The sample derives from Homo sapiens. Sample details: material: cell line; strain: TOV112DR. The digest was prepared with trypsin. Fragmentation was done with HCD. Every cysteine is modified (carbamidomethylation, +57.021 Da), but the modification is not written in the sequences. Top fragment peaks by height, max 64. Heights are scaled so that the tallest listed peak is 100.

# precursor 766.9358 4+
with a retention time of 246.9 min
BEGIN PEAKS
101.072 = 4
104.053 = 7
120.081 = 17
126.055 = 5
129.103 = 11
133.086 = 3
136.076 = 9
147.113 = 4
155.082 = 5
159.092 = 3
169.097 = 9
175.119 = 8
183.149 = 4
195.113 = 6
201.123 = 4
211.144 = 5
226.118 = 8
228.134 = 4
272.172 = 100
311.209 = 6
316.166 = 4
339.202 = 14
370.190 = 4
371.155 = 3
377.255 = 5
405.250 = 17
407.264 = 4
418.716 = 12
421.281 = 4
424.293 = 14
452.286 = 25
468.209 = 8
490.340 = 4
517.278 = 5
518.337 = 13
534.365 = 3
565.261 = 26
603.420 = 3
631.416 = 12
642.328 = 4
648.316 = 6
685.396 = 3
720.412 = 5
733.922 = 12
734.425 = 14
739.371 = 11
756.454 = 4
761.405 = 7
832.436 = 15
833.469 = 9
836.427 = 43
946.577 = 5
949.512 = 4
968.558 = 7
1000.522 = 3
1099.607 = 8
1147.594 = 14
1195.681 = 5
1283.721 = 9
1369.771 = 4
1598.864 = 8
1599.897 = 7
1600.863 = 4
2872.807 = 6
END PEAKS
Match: GPALLPPPPQMLAPAFPPPLLLPPPTGDPR [99%]
Precursor mass error: +5.1 ppm
Bonds covered: 15 of 29
Protein: Proline-rich protein PRCC (PRCC, Q92733)
Organism: Homo sapiens
Precursor neutral mass: 3063.714 Da
Fragment matches: 101.072: immonium Q, 104.053: immonium M, 120.081: immonium F, 155.082: b2, 169.097: int PA, 175.119: y1, 183.149: int LP-CO, 195.113: int PP, 211.144: int LP, 226.118: b3, 272.172: y2, 311.209: a4, 316.166: int PAF, 339.202: b4, 370.190: y7++, 371.155: int PTGD, 405.250: int LPPP, 418.716: y8++, 421.281: int LLPP, 424.293: a5, 452.286: b5, 468.209: int PPTGD, 517.278: int PPPPQ, 518.337: int PPPLL, 534.365: int PPLLL, 565.261: int PPPTGD, 631.416: int PPPLLL, 642.328: y6, 648.316: int PPPPQM, 685.396: y13++, 733.922: y14++, 734.425: y14++ M+1, 739.371: y7, 836.427: y8, 949.512: y9, 968.558: b10, 1099.607: b11, 1283.721: b13, 1369.771: y13, 1598.864: b16